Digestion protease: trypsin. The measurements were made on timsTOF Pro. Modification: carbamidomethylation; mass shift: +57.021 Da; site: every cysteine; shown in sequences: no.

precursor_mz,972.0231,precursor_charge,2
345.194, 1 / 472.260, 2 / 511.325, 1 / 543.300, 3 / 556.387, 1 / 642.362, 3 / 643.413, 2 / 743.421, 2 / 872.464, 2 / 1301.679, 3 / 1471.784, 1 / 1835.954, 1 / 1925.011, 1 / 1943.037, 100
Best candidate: MGAIVAVTGDGVNDSPALKK, 90%
Modifications: none; Formula: C83H143N23O28S; Mass error: +6.3 ppm; Explained intensity: 95%; Residues whose order the peaks leave open: M1-V5, G9-D14, P16-K20
Ions assigned:
precursor: 1943.037
b7: 642.362
y13: 1301.679
b6: 543.300
b5: 472.260
y6: 643.413
b8: 743.421
y15: 1471.784
y5: 556.387